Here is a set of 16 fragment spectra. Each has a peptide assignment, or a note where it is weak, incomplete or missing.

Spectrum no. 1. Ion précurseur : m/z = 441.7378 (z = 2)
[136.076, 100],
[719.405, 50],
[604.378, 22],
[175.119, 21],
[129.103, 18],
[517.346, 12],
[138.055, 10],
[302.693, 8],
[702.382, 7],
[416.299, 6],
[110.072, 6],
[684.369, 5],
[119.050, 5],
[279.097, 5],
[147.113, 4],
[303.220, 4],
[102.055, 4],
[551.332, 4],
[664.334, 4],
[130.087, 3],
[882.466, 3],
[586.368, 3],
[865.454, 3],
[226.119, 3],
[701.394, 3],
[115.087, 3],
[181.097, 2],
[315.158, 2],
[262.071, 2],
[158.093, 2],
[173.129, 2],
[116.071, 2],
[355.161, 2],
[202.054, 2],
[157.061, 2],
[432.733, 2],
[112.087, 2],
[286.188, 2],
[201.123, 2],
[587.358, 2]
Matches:
- YDSTRIK - fairly high, 95%
Mass error: +0.4 ppm
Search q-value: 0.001
From protein: DCN1-like protein 4 (DCUN1D4, Q92564)
Peak identities: imm R-NH3 = 112.087; y(1)-H2O = 129.103; y(1)-NH3 = 130.087; imm Y = 136.076; y(1) = 147.113; b(2) = 279.097; y(5)^2 = 302.693; y(3) = 416.299; precursor-H2O^2 = 432.733; y(4) = 517.346; y(5)-H2O = 586.368; y(5) = 604.378; y(6)-H2O = 701.394; y(6)-NH3 = 702.382; y(6) = 719.405; precursor = 882.466

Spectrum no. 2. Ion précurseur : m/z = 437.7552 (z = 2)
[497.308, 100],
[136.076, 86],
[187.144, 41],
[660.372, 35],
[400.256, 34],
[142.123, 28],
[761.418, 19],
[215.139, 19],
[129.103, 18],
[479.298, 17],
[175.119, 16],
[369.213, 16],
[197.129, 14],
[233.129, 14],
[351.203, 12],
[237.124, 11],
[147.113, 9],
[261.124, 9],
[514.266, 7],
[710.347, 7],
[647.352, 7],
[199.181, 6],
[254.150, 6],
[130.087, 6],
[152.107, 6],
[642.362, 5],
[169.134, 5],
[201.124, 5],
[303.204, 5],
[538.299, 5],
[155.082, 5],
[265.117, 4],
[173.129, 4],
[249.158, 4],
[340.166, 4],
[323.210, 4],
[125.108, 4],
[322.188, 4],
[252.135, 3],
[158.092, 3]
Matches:
- ITYPPGVK - high, 99%
Mass error: -0.2 ppm
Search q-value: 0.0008
From protein: Sister chromatid cohesion protein PDS5 homolog B (PDS5B, Q9NTI5)
Peak identities: y(1)-H2O = 129.103; y(1)-NH3 = 130.087; imm Y = 136.076; y(1) = 147.113; int(PG) = 155.082; a(2) = 187.144; b(2)-H2O = 197.129; b(2) = 215.139; int(YP-CO) = 233.129; int(TY-CO) = 237.124; y(5)^2 = 249.158; int(PPG) = 252.135; int(PGV) = 254.150; int(YP) = 261.124; int(TY) = 265.117; y(3) = 303.204; int(PPGV) = 351.203; y(4) = 400.256; y(5) = 497.308; y(6) = 660.372; y(7) = 761.418

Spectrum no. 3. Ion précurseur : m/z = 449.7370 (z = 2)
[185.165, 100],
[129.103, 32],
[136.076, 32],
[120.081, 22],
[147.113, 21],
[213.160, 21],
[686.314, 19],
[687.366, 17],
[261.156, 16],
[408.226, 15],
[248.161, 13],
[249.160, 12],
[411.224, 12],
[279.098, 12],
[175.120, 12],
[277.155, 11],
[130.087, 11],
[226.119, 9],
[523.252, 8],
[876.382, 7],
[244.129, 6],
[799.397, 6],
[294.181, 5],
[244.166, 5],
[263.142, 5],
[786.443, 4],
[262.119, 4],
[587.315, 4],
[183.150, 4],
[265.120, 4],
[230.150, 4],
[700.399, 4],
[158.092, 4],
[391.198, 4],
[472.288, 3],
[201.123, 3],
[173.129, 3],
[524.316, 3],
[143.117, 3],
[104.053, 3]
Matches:
- VLYDFNK - high, 99%
Mass error: -0.2 ppm
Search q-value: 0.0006
From protein: U3 small nucleolar ribonucleoprotein protein MPP10 (MPHOSPH10, O00566)
Peak identities: imm F = 120.081; y(1)-H2O = 129.103; y(1)-NH3 = 130.087; imm Y = 136.076; y(1) = 147.113; a(2) = 185.165; b(2) = 213.160; y(2)-NH3 = 244.129; int(LY-CO) = 249.160; y(2) = 261.156; int(FN) = 262.119; int(LY) = 277.155; int(YD) = 279.098; y(3)-NH3 = 391.198; y(3) = 408.226; y(4) = 523.252; y(5) = 686.314; y(6) = 799.397

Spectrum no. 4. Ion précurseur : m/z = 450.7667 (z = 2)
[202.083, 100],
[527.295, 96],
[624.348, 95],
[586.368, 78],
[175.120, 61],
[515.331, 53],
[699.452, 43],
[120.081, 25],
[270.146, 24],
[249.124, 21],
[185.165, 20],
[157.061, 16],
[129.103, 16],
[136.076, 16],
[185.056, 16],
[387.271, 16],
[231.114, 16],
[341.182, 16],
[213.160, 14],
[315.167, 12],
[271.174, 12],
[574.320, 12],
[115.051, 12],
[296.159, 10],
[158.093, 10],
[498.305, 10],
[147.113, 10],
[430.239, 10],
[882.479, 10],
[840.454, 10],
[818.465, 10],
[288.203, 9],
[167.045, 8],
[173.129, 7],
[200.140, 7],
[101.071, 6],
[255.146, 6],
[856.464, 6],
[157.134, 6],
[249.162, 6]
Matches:
- SNLAQVIR - high, 99%
Mass error: -0.0 ppm
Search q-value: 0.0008
From protein: Centrosomal protein of 131 kDa (CEP131, Q9UPN4)
Peak identities: imm Q = 101.071; y(1)-NH3 = 158.093; y(1) = 175.120; b(2)-NH3 = 185.056; int(VI-CO) = 185.165; b(2) = 202.083; int(VI) = 213.160; y(2)-NH3 = 271.174; y(2) = 288.203; b(3) = 315.167; y(3) = 387.271; y(4)-NH3 = 498.305; y(4) = 515.331; y(5) = 586.368; y(6) = 699.452

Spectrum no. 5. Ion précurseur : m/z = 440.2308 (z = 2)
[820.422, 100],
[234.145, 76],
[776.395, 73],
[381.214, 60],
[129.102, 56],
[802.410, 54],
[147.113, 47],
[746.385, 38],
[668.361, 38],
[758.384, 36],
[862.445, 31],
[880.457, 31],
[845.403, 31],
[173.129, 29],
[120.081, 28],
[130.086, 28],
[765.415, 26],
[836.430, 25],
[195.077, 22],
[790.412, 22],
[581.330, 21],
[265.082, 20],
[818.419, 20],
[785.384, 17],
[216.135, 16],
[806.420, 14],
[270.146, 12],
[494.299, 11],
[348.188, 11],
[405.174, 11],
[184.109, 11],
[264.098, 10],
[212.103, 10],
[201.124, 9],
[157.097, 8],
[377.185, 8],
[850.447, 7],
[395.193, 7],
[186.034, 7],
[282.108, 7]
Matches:
- NPSSLFSK - high, 99%
Mass error: -3.1 ppm
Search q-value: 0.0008
From protein: ATP-dependent RNA helicase DDX24 (DDX24, Q9GZR7)
Peak identities: imm F = 120.081; y(1)-H2O = 129.102; y(1)-NH3 = 130.086; y(1) = 147.113; a(2) = 184.109; b(2)-NH3 = 195.077; b(2) = 212.103; y(2)-H2O = 216.135; y(2) = 234.145; b(3)-NH3 = 282.108; y(3) = 381.214; y(4) = 494.299; y(5) = 581.330; y(6) = 668.361; y(7) = 765.415

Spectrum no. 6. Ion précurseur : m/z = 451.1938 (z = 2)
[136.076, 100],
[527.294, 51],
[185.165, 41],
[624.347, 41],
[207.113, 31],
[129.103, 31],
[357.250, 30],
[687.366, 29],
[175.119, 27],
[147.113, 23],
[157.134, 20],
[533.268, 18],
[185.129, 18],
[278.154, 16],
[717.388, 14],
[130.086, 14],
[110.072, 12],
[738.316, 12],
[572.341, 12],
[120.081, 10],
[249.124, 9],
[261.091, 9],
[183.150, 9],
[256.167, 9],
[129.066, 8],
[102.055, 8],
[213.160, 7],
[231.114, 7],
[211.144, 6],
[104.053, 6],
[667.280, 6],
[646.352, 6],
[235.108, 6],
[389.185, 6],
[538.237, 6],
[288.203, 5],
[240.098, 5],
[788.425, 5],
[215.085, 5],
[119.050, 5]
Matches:
- YAEMEMK - high, 99%
Mass error: +1.0 ppm
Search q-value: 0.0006
From protein: Crooked neck-like protein 1 (CRNKL1, Q9BZJ0)
Peak identities: imm E = 102.055; imm M = 104.053; y(1)-H2O = 129.103; y(1)-NH3 = 130.086; imm Y = 136.076; y(1) = 147.113; a(2) = 207.113; b(2) = 235.108; y(2) = 278.154; y(3)-H2O = 389.185; y(4) = 538.237; y(5) = 667.280; y(6) = 738.316

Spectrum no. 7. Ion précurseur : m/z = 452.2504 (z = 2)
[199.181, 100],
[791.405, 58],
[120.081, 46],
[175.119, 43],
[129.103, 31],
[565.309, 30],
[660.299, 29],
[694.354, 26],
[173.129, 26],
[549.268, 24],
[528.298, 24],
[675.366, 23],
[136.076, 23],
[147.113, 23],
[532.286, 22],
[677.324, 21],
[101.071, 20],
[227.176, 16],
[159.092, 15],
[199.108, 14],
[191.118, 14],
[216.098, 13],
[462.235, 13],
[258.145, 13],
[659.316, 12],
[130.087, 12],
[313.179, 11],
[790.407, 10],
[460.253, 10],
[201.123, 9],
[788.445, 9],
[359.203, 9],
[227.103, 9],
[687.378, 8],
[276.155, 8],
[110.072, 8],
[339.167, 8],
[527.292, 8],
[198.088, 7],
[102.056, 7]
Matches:
- IIQSWEK - high, 99%
Mass error: +0.1 ppm
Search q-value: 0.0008
From protein: Condensin-2 complex subunit D3 (NCAPD3, P42695)
Peak identities: imm Q = 101.071; imm E = 102.056; y(1)-H2O = 129.103; y(1)-NH3 = 130.087; y(1) = 147.113; imm W = 159.092; a(2) = 199.181; b(2) = 227.176; y(2)-H2O = 258.145; y(2) = 276.155; y(5)^2 = 339.167; y(3) = 462.235; y(4) = 549.268; y(5)-H2O = 659.316; y(5)-NH3 = 660.299; y(5) = 677.324; y(6) = 790.407

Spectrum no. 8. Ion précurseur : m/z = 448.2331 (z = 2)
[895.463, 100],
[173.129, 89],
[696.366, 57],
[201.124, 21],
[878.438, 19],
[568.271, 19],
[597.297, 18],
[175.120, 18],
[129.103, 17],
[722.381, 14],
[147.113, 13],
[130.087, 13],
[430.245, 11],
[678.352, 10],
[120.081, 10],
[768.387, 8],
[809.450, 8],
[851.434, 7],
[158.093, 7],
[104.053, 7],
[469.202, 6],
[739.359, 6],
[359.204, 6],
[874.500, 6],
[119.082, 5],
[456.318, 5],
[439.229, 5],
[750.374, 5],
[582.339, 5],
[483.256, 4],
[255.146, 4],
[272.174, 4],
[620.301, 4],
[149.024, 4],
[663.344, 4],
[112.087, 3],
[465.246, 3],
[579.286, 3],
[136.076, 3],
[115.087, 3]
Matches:
- RTTSSSTR - fairly high, 90%
Mass error: -0.3 ppm
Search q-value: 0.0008
From protein: Keratin, type II cytoskeletal 1 (KRT1, P04264)
Peak identities: imm R-NH3 = 112.087; y(1)-NH3 = 158.093; y(1) = 175.120; b(3) = 359.204; precursor-H2O^2 = 439.229; b(6) = 620.301; y(7) = 739.359; precursor = 895.463

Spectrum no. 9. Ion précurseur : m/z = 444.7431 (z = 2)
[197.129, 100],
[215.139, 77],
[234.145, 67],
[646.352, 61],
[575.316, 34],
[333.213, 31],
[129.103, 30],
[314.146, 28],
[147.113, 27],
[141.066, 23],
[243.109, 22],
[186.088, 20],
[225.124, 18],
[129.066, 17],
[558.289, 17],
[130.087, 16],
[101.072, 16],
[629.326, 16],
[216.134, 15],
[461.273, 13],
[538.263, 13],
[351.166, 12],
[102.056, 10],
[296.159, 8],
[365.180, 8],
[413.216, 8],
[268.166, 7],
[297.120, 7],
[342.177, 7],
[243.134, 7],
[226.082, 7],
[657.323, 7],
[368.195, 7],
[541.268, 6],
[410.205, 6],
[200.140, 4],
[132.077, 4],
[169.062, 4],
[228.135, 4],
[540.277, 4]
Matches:
- ELANQVSK - high, 99%
Mass error: +0.5 ppm
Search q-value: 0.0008
From protein: Nucleolar RNA helicase 2 (DDX21, Q9NR30)
Peak identities: imm Q = 101.072; a(1) = 102.056; y(1)-H2O = 129.103; y(1)-NH3 = 130.087; y(1) = 147.113; int(AN) = 186.088; int(QV-CO) = 200.140; a(2) = 215.139; y(2)-H2O = 216.134; b(2)-H2O = 225.124; int(QV) = 228.135; y(2) = 234.145; int(NQ) = 243.109; b(2) = 243.134; b(3)-H2O = 296.159; int(ANQ) = 314.146; y(3) = 333.213; int(NQV) = 342.177; b(4)-H2O = 410.205; int(ANQV) = 413.216; y(4) = 461.273; b(5)-H2O = 538.263; y(5)-NH3 = 558.289; y(5) = 575.316; y(6)-NH3 = 629.326; y(6) = 646.352

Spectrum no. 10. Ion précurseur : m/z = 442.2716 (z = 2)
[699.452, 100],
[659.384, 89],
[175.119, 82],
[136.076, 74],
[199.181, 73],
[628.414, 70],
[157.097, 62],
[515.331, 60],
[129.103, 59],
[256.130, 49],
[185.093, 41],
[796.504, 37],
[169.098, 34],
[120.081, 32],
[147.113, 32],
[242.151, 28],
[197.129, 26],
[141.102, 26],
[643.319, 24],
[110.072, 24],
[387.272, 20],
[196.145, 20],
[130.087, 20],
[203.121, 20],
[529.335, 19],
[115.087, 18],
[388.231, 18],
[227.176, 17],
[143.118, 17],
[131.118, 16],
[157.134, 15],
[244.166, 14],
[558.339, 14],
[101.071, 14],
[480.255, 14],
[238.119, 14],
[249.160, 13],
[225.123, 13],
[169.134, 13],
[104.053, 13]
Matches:
- SPALQVLR - high, 99%
Mass error: -0.1 ppm
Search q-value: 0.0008
From protein: Small ribosomal subunit protein mS39 (PTCD3, Q96EY7)
Peak identities: imm Q = 101.071; a(2) = 157.097; y(1) = 175.119; b(2) = 185.093; b(3)-H2O = 238.119; b(3) = 256.130; y(3) = 387.272; y(4) = 515.331; y(5) = 628.414; y(6) = 699.452; y(7) = 796.504

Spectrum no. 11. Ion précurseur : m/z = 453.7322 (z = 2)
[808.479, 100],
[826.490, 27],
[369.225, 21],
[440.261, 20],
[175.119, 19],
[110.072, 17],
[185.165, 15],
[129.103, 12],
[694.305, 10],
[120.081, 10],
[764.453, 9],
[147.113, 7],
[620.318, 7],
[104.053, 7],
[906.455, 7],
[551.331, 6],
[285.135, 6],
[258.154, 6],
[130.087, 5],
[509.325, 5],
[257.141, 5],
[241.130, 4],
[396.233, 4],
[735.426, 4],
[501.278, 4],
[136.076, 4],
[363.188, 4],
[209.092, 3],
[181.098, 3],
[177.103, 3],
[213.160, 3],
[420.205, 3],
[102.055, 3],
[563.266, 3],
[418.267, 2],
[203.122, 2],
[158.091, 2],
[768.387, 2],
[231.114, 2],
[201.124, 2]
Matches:
- LVMAESEK - fairly high, 90%
Mass error: -3.3 ppm
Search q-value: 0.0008
From protein: Nuclear mitotic apparatus protein 1 (NUMA1, Q14980)
Peak identities: imm E = 102.055; imm M = 104.053; y(1)-H2O = 129.103; y(1)-NH3 = 130.087; y(1) = 147.113; a(2) = 185.165; b(2) = 213.160; y(3) = 363.188; y(5) = 563.266; y(6) = 694.305; precursor = 906.455

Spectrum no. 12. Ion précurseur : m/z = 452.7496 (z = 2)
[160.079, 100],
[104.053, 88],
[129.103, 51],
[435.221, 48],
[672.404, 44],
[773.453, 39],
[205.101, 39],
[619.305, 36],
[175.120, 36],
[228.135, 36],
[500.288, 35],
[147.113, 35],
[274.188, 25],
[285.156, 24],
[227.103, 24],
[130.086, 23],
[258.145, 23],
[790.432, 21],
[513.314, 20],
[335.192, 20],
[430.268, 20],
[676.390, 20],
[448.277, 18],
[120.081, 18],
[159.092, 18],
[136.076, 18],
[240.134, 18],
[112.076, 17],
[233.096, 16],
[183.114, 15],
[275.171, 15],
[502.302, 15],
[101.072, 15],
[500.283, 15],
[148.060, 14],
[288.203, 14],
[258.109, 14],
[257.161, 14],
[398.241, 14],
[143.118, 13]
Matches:
- MTGLNLQK - high, 99%
Mass error: -0.2 ppm
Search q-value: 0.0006
From protein: Small ribosomal subunit protein mS22 (MRPS22, P82650)
Peak identities: imm Q = 101.072; imm M = 104.053; y(1)-H2O = 129.103; y(1)-NH3 = 130.086; y(1) = 147.113; a(2) = 205.101; b(2) = 233.096; y(2)-H2O = 257.161; y(2)-NH3 = 258.145; y(2) = 275.171; int(GLN) = 285.156; int(GLNL) = 398.241; y(4) = 502.302; y(6) = 672.404; y(7) = 773.453

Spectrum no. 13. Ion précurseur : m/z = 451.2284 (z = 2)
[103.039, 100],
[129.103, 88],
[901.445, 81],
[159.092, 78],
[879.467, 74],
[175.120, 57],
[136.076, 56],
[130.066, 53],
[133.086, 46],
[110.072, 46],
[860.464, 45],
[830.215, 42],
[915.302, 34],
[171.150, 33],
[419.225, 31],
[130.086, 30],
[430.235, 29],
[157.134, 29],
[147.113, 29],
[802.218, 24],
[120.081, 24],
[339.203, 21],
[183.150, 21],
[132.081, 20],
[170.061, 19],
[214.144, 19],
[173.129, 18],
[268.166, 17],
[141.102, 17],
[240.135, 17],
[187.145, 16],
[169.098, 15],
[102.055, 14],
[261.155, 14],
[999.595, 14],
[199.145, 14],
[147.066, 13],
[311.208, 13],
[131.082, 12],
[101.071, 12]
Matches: no reliable match

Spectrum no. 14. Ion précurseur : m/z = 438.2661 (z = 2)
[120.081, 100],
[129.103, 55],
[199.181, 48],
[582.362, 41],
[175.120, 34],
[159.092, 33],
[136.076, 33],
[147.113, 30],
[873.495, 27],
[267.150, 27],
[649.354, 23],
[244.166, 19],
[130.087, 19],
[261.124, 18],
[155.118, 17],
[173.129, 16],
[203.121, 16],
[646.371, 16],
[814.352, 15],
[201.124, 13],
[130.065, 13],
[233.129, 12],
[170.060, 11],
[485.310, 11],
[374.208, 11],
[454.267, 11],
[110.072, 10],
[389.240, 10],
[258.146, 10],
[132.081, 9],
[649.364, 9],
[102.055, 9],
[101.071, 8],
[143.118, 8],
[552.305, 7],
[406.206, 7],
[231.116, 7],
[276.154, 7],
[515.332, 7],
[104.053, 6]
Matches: no peptide assigned

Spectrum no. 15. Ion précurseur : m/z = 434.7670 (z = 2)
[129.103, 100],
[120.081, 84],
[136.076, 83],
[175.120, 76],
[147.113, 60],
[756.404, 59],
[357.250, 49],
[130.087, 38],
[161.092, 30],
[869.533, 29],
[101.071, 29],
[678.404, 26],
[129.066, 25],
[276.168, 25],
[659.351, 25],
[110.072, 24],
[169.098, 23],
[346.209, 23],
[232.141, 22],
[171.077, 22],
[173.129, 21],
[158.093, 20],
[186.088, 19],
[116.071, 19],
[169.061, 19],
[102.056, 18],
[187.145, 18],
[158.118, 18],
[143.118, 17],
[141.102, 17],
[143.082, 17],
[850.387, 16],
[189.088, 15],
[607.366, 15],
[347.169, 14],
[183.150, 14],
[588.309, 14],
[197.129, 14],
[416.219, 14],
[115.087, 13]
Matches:
- GQQVVPLK - low, 45%
Peak identities: imm Q = 101.071; y(1)-H2O = 129.103; y(1)-NH3 = 130.087; y(1) = 147.113; a(2) = 158.093; b(2)-NH3 = 169.061; b(2) = 186.088; y(3) = 357.250

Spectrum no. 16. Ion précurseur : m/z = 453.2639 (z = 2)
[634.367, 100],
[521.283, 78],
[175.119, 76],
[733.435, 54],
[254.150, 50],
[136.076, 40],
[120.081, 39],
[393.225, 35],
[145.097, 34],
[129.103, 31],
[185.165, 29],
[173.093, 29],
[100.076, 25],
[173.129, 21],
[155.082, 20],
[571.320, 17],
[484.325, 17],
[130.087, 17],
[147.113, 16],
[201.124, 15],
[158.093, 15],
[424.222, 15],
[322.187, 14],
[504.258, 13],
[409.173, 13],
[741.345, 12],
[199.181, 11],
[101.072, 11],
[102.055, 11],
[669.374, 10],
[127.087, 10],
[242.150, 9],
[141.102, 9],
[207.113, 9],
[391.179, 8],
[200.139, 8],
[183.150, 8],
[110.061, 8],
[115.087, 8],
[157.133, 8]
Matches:
- ATVIQAFR - fairly high, 95%
Mass error: +0.2 ppm
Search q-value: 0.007
From protein: Nucleolar pre-ribosomal-associated protein 1 (URB1, O60287)
Peak identities: imm Q = 101.072; imm F = 120.081; a(2) = 145.097; b(2)-H2O = 155.082; y(1)-NH3 = 158.093; b(2) = 173.093; int(TV-CO) = 173.129; y(1) = 175.119; int(TV) = 201.124; int(IQ) = 242.150; b(3)-H2O = 254.150; y(2) = 322.187; y(3) = 393.225; y(4)-NH3 = 504.258; y(4) = 521.283; y(5) = 634.367; y(6) = 733.435

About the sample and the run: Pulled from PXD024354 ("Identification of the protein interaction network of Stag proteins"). The sample originates from Homo sapiens. Conditions of this sample: strain: HCT116 RAD21-mAID-mClover OsTIR1; material: chromatin-bound protein immunoprecipitate. Digested with trypsin. The instrument used was Q Exactive. Processing: isotope clusters collapsed and converted to charge 1; other peaks left as measured.